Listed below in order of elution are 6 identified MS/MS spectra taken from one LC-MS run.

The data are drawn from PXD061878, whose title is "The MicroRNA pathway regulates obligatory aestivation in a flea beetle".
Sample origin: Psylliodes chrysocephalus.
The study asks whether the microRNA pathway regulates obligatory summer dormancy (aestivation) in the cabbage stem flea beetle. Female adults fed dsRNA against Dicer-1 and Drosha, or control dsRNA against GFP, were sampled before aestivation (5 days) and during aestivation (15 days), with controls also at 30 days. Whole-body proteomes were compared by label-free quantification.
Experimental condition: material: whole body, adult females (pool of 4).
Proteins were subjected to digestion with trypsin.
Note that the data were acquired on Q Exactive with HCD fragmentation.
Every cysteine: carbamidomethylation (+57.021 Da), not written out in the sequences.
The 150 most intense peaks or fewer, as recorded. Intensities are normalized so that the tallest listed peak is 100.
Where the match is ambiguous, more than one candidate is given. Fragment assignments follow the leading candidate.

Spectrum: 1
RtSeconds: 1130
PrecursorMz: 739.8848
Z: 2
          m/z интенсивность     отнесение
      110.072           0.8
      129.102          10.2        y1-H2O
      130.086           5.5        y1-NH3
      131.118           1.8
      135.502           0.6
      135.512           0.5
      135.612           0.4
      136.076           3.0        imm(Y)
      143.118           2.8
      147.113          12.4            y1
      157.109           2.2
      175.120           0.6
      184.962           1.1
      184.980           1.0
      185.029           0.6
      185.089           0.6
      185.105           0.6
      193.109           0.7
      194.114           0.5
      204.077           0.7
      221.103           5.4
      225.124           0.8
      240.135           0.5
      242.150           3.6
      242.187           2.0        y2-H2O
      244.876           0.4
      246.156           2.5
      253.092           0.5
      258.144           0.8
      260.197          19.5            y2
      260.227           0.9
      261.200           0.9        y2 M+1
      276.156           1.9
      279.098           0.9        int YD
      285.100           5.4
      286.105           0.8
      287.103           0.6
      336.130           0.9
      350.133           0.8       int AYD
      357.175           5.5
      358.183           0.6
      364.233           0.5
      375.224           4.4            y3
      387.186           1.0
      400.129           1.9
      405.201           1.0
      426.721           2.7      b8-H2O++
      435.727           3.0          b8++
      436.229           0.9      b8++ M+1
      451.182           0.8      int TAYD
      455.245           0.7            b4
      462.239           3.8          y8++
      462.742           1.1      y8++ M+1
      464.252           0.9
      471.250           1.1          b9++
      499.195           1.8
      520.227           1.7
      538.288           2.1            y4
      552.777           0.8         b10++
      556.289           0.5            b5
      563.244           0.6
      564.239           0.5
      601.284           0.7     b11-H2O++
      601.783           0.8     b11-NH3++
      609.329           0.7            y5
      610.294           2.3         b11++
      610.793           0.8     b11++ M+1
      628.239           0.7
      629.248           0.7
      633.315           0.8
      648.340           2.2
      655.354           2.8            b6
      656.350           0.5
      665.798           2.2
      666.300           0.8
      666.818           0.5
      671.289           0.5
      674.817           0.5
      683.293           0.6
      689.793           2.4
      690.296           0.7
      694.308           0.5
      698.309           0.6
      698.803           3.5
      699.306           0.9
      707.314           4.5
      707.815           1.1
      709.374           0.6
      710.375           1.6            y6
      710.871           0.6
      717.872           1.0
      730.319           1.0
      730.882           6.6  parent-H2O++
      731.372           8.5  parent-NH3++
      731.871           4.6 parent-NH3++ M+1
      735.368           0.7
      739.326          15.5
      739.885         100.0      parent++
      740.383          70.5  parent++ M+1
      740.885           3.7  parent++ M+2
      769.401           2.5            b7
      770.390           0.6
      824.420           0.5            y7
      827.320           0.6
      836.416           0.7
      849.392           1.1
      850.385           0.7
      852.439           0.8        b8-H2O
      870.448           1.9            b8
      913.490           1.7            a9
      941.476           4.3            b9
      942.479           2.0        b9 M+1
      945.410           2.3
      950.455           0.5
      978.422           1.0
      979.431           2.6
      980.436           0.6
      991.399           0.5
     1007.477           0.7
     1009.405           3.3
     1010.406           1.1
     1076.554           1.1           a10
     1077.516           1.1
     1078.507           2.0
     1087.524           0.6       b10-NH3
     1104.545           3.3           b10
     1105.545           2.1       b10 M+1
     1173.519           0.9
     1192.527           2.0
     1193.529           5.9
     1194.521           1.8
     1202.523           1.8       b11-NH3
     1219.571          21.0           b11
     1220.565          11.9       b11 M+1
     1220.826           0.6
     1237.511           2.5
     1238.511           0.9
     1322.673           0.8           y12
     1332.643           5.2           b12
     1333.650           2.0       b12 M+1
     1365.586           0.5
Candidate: RPSNTVNTAYDLK
Confidence in the match: very high
Alternatives: none close
Precursor mass error: +1.7 ppm | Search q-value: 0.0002 | Residues the ladder does not order: P2-N4
Looks chimeric with: M(+15.99)HDVESELDEEK, charge 2, m/z 738.81; its peaks: y2 = 276.156; b2 = 285.100; b3 = 400.129; y3 = 405.201; b4 = 499.195; y4 = 520.227; b5 = 628.239; y5 = 633.315; y7 = 849.392; y10 = 1192.527

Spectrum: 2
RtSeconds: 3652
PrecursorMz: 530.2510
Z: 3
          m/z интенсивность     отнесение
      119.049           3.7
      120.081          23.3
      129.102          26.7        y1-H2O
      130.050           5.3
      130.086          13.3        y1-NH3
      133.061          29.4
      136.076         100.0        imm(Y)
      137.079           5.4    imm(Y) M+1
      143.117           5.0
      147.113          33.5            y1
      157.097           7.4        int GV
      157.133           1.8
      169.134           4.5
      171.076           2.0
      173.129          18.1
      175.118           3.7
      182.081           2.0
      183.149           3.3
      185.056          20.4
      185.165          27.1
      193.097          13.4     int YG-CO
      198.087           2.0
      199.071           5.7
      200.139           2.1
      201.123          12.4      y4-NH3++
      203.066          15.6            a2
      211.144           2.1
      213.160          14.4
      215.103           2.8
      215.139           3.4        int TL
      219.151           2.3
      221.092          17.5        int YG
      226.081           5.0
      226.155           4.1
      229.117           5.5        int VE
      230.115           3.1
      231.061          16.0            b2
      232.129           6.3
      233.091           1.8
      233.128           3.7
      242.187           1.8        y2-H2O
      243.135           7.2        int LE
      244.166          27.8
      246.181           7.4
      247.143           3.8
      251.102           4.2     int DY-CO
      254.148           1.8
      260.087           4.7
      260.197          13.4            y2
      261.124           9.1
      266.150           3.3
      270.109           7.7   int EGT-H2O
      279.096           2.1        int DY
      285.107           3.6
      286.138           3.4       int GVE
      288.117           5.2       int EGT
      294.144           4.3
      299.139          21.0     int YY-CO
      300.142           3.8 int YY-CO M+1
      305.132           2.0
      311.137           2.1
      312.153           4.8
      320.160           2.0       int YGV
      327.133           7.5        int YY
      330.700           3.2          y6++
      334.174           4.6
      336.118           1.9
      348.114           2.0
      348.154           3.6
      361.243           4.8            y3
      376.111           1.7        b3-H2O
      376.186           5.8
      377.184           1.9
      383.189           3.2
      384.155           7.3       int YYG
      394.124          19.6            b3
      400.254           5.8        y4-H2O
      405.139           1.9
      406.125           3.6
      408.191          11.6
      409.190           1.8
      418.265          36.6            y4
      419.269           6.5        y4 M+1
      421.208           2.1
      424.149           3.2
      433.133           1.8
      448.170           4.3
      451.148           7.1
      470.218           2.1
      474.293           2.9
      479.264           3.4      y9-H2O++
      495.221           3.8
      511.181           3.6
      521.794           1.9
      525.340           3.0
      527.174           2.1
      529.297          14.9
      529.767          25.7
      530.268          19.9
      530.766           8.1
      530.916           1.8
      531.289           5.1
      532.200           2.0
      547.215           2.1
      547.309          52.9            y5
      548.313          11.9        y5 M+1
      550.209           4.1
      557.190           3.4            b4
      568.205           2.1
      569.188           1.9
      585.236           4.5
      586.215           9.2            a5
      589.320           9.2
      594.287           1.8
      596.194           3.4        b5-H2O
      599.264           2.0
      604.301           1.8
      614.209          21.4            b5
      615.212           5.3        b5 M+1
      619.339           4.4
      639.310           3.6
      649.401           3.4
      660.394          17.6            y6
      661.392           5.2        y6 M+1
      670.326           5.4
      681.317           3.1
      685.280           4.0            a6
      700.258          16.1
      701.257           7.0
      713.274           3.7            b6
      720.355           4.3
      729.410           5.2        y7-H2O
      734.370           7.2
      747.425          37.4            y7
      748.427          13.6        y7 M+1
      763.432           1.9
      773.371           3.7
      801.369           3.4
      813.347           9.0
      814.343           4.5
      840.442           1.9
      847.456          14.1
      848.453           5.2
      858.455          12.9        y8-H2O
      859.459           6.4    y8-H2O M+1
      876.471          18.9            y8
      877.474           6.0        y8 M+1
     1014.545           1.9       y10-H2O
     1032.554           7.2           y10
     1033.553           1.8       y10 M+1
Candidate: DDYYGVESLEGTLK
Confidence in the match: very high
Alternatives: none close
Precursor mass error: +0.5 ppm | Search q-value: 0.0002 | Residues the ladder does not order: none

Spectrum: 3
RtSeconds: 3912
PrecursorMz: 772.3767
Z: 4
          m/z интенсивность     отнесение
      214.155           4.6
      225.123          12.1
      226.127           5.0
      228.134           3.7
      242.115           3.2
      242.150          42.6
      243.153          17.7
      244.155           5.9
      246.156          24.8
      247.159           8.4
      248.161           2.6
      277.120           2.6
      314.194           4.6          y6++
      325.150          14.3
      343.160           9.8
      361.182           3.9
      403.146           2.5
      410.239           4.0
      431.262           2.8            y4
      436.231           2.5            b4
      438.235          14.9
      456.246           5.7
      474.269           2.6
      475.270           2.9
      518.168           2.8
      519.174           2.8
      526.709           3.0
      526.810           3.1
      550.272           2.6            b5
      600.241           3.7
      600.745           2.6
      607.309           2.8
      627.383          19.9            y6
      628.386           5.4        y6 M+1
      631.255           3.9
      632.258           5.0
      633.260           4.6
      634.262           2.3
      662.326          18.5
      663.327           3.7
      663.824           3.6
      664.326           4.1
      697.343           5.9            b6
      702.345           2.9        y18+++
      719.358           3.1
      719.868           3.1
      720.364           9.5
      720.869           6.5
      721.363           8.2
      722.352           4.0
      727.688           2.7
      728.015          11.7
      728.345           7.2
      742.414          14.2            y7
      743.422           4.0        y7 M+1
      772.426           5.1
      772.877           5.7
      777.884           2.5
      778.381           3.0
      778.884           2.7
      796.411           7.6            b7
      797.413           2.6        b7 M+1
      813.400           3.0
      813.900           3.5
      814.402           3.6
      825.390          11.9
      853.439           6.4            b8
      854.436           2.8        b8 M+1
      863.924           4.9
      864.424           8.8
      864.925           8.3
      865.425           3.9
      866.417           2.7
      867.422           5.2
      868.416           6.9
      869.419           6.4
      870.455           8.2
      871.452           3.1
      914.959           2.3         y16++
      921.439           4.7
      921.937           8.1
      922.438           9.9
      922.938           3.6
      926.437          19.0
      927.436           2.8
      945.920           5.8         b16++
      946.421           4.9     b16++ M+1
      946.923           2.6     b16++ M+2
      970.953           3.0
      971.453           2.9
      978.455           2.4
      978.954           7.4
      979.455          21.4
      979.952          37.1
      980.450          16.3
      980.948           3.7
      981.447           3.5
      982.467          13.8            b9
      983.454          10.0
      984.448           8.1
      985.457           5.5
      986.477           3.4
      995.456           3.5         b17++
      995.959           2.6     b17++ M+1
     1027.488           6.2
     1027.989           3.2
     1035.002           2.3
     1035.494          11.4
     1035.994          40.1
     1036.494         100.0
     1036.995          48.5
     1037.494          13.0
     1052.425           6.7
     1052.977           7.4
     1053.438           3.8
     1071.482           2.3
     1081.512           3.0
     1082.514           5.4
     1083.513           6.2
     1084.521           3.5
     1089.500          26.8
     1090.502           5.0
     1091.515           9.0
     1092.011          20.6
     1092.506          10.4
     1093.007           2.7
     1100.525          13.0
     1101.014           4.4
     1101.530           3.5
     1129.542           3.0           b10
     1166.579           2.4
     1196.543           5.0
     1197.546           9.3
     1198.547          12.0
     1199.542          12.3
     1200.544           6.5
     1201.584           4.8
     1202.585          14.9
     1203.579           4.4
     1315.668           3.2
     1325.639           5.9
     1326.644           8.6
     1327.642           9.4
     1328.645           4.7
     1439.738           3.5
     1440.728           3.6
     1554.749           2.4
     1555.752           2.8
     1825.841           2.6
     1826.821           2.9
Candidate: AINHNFVGEFEEEMKDVNLQDPVNVAK
Confidence in the match: high
Alternatives: none close
Precursor mass error: -1.2 ppm | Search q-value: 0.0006 | Residues the ladder does not order: A1-H4, E12-D16, N18-Q20, P22-V23, N24-K27

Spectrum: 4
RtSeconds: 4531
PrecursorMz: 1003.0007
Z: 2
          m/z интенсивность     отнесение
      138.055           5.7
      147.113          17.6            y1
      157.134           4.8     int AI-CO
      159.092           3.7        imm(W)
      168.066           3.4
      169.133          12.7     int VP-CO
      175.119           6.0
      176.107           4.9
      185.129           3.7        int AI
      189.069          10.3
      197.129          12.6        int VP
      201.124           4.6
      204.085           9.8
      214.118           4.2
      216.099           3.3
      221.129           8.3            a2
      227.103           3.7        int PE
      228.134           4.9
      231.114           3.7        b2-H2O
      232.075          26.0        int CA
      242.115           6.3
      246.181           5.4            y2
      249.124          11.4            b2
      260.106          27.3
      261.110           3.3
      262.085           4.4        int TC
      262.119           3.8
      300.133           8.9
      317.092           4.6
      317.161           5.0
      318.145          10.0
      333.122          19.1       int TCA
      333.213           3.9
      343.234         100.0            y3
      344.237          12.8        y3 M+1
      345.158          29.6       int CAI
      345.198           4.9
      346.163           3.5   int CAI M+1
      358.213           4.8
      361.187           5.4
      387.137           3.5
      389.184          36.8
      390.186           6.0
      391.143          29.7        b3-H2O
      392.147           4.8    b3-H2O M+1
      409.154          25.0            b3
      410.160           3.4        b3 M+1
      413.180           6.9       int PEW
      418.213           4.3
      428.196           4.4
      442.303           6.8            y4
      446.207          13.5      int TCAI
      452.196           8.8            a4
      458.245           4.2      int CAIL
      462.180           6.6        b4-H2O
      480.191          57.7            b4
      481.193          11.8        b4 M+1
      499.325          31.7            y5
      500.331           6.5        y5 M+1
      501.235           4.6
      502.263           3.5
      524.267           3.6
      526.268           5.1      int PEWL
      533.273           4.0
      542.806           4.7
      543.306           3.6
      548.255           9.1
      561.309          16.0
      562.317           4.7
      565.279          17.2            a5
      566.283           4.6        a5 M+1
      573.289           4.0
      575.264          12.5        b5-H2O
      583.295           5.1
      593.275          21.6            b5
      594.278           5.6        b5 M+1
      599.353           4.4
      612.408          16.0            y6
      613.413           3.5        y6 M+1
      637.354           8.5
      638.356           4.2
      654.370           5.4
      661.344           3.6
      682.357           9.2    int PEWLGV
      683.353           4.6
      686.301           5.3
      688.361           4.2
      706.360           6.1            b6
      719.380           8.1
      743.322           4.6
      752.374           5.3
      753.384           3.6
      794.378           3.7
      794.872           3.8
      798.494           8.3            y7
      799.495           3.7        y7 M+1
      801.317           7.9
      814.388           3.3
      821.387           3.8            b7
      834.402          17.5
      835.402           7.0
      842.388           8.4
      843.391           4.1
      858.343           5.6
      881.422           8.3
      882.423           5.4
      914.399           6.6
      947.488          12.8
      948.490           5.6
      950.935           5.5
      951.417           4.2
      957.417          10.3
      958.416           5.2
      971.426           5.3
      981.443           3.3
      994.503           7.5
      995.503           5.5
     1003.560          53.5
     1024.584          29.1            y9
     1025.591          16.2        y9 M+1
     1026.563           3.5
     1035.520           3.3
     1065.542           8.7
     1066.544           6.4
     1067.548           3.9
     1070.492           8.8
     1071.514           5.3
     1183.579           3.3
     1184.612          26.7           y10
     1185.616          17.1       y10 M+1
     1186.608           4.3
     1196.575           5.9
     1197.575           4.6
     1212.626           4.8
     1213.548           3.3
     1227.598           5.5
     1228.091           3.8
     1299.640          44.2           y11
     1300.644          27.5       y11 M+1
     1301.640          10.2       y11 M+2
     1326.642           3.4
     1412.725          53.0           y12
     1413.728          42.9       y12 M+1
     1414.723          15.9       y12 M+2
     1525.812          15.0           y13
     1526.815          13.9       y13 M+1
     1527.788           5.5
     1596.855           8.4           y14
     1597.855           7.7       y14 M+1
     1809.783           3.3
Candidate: FTCAILDCPEWLGVPVK
Confidence in the match: very high
Alternatives: none close
Precursor mass error: +1.0 ppm | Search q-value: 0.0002 | Residues the ladder does not order: F1-T2, P9-E10

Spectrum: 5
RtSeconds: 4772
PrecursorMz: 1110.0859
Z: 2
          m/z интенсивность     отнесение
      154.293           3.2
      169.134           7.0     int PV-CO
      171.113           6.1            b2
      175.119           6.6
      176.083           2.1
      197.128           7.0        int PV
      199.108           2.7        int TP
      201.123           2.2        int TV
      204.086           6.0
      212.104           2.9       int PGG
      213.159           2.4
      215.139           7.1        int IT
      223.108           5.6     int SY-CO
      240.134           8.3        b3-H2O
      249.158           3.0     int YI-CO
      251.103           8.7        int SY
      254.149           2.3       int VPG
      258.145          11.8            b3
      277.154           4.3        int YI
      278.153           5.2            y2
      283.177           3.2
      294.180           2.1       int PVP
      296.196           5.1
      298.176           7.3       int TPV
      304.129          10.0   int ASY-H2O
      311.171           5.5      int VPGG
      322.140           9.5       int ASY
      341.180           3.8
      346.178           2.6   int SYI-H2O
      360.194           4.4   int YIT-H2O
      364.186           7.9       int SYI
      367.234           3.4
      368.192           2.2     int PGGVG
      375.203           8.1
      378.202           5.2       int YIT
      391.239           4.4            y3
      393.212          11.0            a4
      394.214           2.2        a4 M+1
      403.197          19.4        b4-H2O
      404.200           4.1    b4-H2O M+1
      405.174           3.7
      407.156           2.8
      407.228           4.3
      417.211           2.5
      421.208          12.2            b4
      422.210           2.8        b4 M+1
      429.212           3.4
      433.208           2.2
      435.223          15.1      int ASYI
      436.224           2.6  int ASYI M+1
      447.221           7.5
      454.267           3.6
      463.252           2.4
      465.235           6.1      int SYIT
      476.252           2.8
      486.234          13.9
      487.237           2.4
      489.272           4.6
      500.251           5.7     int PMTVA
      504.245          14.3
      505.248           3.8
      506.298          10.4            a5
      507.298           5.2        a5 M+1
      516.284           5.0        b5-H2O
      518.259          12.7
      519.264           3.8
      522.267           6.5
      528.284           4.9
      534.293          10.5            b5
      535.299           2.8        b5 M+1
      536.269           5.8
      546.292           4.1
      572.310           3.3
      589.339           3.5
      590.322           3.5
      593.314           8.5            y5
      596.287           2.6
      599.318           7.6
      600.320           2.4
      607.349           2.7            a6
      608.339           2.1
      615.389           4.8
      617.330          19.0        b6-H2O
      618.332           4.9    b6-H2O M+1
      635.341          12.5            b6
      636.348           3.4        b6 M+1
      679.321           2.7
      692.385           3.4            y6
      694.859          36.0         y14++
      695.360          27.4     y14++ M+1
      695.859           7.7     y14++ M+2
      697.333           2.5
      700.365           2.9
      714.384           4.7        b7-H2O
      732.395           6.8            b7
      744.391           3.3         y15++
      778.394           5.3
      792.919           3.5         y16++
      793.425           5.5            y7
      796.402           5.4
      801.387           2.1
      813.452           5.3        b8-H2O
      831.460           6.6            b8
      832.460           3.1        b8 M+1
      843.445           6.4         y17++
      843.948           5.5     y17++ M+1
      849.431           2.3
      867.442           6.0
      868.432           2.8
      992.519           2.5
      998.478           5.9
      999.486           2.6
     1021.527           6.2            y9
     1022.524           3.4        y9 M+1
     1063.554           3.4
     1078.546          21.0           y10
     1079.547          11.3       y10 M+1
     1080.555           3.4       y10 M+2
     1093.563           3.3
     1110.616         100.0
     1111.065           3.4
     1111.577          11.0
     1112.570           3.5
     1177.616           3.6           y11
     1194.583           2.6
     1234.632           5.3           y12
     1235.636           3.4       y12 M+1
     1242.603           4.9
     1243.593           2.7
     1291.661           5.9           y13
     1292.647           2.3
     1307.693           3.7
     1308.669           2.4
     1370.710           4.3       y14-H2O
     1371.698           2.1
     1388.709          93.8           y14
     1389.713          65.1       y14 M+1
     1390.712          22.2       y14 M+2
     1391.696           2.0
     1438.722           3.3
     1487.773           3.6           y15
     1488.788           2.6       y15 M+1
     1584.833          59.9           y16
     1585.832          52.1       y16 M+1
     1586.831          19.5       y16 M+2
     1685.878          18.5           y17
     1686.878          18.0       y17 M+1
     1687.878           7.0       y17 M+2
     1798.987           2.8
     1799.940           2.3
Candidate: VASYITPVPGGVGPMTVAMLMK
Confidence in the match: very high
Alternatives: none close
Precursor mass error: +0.4 ppm | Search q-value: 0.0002 | Residues the ladder does not order: V1-A2, P14-M15, A18-M19, M21-K22

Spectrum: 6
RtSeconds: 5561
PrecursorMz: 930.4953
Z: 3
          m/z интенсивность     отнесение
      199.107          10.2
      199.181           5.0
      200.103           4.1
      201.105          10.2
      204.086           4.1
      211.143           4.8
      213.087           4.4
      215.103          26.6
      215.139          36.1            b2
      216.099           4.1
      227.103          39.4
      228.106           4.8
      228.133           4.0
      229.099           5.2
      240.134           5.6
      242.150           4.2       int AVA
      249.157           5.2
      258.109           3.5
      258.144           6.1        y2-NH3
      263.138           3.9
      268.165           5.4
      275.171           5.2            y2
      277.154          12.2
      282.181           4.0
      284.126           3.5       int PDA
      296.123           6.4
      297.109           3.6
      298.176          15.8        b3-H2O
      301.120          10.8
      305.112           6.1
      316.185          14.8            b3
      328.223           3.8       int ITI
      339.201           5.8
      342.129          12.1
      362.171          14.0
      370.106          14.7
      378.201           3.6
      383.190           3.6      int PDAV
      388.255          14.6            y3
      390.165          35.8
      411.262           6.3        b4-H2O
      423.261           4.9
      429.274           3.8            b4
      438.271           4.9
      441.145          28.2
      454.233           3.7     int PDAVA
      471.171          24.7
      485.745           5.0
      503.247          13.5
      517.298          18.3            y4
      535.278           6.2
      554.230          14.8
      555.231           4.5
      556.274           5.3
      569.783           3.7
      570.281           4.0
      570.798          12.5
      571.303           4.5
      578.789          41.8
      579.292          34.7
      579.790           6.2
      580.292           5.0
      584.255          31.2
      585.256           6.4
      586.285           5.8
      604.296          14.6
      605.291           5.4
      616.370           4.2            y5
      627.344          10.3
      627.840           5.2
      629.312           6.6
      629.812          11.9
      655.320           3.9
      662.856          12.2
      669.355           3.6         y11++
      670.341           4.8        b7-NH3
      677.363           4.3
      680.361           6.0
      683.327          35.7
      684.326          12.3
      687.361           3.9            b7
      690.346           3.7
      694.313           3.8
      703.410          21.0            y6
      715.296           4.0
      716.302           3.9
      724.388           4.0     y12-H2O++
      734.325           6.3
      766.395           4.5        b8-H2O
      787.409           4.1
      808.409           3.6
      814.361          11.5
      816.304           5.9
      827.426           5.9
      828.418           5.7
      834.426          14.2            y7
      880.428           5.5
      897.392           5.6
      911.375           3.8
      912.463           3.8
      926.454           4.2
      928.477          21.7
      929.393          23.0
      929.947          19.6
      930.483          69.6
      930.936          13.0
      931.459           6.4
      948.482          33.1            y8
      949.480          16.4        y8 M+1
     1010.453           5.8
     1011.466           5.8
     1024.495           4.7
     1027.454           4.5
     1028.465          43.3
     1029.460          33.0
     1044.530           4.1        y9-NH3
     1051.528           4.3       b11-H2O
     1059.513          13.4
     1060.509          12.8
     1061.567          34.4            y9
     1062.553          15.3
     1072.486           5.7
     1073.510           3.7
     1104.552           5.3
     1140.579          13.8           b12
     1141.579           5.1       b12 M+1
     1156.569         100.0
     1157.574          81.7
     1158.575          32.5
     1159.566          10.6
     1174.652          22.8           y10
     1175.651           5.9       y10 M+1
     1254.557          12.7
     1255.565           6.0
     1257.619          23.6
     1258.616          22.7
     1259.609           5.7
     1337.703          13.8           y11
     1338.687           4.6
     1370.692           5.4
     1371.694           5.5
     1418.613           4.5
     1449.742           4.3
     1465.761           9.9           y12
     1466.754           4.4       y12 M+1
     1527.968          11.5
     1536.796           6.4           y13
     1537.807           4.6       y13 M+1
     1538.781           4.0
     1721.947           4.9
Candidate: TITISGNPDAVALAQYLINMSVELQK
Confidence in the match: very high
Alternatives: none close
Precursor mass error: -1.4 ppm | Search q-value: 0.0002 | Residues the ladder does not order: T1-I2, S5-N7, P8-A12, Q25-K26